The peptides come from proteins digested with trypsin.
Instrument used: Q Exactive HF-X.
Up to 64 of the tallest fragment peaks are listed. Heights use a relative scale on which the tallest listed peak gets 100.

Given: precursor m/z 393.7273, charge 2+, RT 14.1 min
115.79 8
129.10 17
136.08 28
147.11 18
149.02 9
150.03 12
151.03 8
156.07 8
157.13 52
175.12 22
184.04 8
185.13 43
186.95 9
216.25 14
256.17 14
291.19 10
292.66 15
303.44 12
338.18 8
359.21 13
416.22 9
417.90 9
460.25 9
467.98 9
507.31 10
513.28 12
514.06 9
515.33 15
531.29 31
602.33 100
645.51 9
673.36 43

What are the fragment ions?
157.13: a2, 175.12: y1, 185.13: b2, 256.17: b3, 292.66: y6-H2O^2+, 359.21: y3, 460.25: y4, 513.28: y5-H2O, 531.29: y5, 602.33: y6, 673.36: y7

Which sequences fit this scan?
LAAATPSR
Match confidence: near certain

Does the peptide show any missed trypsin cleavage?
It has none.

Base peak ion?
Peak m/z 602.33 -> y6: the last 6 residues (AATPSR), charge 1+.

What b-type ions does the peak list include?
b2 and b3.